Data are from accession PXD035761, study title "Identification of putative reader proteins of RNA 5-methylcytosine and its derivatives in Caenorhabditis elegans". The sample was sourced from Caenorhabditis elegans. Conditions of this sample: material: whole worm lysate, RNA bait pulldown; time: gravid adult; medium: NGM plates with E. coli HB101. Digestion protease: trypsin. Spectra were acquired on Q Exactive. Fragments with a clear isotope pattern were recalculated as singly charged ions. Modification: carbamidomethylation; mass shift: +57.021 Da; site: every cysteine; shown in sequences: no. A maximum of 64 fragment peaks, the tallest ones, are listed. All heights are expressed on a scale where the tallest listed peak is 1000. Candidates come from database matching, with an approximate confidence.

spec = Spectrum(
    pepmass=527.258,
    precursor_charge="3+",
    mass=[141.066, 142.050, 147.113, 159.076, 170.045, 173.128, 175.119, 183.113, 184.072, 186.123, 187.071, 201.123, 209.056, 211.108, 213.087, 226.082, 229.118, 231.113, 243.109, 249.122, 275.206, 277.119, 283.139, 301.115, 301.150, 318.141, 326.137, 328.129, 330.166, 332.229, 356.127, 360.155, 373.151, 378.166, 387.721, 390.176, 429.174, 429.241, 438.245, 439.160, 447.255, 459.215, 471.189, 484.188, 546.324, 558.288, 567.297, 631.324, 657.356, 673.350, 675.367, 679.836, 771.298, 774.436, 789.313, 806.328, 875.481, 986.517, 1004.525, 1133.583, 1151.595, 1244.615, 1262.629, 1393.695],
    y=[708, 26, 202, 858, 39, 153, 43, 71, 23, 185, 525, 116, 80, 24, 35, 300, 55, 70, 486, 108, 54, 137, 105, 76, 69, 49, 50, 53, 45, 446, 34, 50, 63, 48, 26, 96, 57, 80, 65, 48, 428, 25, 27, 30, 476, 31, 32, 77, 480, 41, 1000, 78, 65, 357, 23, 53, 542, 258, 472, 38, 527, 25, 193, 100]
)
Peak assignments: 147.113 (y1 +K), 275.206 (y2 +K), 332.229 (y3 +G), 447.255 (y4 +D), 546.324 (y5 +V), 675.367 (y6 +E), 774.436 (y7 +V), 387.721 (y7++), 875.481 (y8 +T), 438.245 (y8++), 1004.525 (y9 +E), 1151.595 (y10 +F), 1393.695 (y12 +NQ), 187.071 (b2 +GE), 301.115 (b3 +N), 429.174 (b4 +Q), 806.328 (b7 +FET), 429.241 (y4-H2O), 657.356 (y6-H2O), 986.517 (y9-H2O), 1133.583 (y10-H2O), 567.297 (y10-H2O++), 1262.629 (y11-NH3), 631.324 (y11-H2O++), 159.076 (a2), 173.128 (int. TV-CO), 183.113 (int. TV-H2O), 186.123 (int. GK), 201.123 (int. TV), 211.108 (int. VE-H2O), 229.118 (int. VE), 243.109 (int. NQ), 249.122 (int. FE-CO), 277.119 (int. FE), 301.150 (int. DGK), 330.166 (int. ETV), 360.155 (int. FET-H2O), 378.166 (int. FET), 390.176 (int. NQF)
Call: GENQFETVEVDGKK
Match probability: 99%
Modifications: none
Elemental formula: C67H106N18O26
Share of listed intensity explained: 81%
Cleavages seen: 12 of 13
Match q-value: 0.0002
Source protein: Elongation factor 2 (eef-2, P29691)
Protein positions: 91-104
Protein's organism: Caenorhabditis elegans
Order not shown by the fragments: G1-E2